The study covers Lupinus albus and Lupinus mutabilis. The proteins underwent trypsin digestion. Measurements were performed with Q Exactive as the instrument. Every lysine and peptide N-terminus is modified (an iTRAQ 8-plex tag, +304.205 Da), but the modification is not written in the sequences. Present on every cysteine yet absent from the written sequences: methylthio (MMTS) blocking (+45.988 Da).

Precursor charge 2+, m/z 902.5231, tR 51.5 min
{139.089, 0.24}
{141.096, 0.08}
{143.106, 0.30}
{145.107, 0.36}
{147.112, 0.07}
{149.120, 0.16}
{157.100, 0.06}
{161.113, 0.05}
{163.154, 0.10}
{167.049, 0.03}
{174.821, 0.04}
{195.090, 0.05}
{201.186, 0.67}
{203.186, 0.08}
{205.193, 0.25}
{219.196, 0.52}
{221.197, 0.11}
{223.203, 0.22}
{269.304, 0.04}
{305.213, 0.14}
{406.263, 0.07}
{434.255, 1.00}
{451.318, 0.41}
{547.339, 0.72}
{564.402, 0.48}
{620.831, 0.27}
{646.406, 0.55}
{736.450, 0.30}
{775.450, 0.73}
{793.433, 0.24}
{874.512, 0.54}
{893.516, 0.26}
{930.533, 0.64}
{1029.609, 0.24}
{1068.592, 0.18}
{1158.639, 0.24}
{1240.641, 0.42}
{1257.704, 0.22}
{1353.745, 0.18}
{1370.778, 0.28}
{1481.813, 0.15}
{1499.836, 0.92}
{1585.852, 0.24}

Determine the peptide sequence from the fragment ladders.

With a charge of 2+, the precursor at m/z 902.5231 amounts to 1803.032 Da as a neutral molecule.

y ions: C-terminus first, starting mass water plus a proton (19.018):
y1 451.318: +432.300 = K(+304.21)
y2 564.402: +113.084 = L/I
y4 736.450: +172.048 = a gap that may be D + G (this step gives no order)
y6 930.533: +194.083 = a gap that may be G + H (this step gives no order)
y7 1029.609: +99.076 = V
y8 1158.639: +129.030 = E
y9 1257.704: +99.065 = V
y10 1370.778: +113.074 = L/I
Beyond the last y ion, up to the whole peptide (MH+): 433.26 = E with the terminal +304.21

The b ions, taken from the N-terminus, build up from a proton (1.007):
b1 434.255: +433.248 = E with the terminal +304.21
b2 547.339: +113.084 = L/I
b3 646.406: +99.067 = V
b4 775.450: +129.044 = E
b5 874.512: +99.062 = V
b7 1068.592: +194.080 = a gap that may be G + H (this step gives no order)
b9 1240.641: +172.049 = a gap that may be D + G (this step gives no order)
b10 1353.745: +113.104 = L/I
Gap from the last b ion to MH+ - H2O: 432.28 = K(+304.21)

Sequence with mass gaps: ELVEV<194.080><172.049>LK. L = Leu or Ile.

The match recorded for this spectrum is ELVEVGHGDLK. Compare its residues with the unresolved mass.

The gap of 194.080 is GH, calculated 194.080.
The gap of 172.049 is GD, calculated 172.048.
The whole peptide comes to 1803.035 Da, against 1803.032 measured.

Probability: 0.99
Identified fragments: 451.318: y1, 564.402: y2, 736.450: y4, 930.533: y6, 1029.609: y7, 1158.639: y8, 1257.704: y9, 1370.778: y10, 434.255: b1, 547.339: b2, 646.406: b3, 775.450: b4, 874.512: b5, 1068.592: b7, 1240.641: b9, 620.831: b9^2, 1353.745: b10, 406.263: a1, 893.516: prec-H2O^2, 305.213: cleaved tag